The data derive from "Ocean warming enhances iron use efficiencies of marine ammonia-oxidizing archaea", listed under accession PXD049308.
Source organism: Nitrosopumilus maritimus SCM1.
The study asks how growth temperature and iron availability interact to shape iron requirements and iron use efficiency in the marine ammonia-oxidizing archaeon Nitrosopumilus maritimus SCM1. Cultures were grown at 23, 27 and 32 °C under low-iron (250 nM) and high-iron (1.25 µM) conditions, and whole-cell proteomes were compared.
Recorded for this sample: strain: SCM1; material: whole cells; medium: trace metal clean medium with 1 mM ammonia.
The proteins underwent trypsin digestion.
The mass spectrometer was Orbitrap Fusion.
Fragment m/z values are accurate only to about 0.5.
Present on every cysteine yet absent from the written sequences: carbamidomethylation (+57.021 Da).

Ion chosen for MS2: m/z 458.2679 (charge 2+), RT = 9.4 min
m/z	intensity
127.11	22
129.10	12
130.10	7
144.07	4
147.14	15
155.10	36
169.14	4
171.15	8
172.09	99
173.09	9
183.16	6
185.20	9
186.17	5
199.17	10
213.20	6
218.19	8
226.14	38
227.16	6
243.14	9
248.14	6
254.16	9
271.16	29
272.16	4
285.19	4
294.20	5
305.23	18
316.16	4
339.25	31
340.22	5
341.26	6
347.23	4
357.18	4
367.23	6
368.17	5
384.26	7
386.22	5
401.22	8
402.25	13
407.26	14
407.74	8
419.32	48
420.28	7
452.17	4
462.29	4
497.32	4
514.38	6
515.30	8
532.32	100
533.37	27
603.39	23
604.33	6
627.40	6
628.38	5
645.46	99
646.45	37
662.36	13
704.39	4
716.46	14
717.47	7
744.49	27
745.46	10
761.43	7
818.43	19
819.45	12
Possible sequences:
  GNVLINGTK (99%)
Modifications: none | Molecular formula: C39H70N12O13 | Theoretical neutral mass: 914.5185 Da | Explained intensity: 65% | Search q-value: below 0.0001 | Protein match: Elongation factor 2 (fusA, A9A4F5) | Position in protein: 539-547 | Precursor neutral mass: 914.521 Da | Order taken from the database: G1-N2
Fragment ions:
- y1-H2O, 129.10
- a2, 144.07
- y1, 147.14
- b2-NH3, 155.10
- b2, 172.09
- a3, 243.14
- y2, 248.14
- b3-NH3, 254.16
- b3, 271.16
- y3, 305.23
- b4-NH3, 367.23
- b4, 384.26
- y4-H2O, 401.22
- y4-NH3, 402.25
- y4, 419.32
- y4 isotope, 420.28
- b5, 497.32
- y5-H2O, 514.38
- y5-NH3, 515.30
- y5, 532.32
- y5 isotope, 533.37
- y6-H2O, 627.40
- y6, 645.46
- y6 isotope, 646.45
- y7, 744.49
- y7 isotope, 745.46